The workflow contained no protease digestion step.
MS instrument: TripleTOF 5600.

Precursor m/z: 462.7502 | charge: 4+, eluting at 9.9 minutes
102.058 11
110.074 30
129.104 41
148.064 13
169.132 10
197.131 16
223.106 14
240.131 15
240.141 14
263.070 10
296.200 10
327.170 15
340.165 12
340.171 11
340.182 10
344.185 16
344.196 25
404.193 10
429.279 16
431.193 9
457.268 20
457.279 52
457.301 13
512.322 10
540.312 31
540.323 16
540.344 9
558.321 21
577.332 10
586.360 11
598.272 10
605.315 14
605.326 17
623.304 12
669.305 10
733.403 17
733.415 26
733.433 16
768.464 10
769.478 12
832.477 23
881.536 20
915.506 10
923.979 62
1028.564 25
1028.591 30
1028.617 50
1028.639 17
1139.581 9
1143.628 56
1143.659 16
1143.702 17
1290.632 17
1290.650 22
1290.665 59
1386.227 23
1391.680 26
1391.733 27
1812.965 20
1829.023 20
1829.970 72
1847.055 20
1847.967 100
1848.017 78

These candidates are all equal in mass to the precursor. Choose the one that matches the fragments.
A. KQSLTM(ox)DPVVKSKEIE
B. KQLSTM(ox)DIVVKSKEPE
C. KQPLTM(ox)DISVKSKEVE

KQSLTM(ox)DPVVKSKEIE, listed as A. b and y ions that find a matching peak: 10 for A, 7 for B and 0 for C.

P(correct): 99%
Peak annotations:
240.131 b2-NH3
296.200 internal PVV
327.170 b3-NH3
344.185 b6-H2O 2+
344.196 b3
457.268 y8-H2O 2+
457.279 b4
540.312 b5-H2O
558.321 b5
605.315 y5
733.415 y6
832.477 y7
1028.591 y9
1143.628 y10
1290.665 y11
1391.733 y12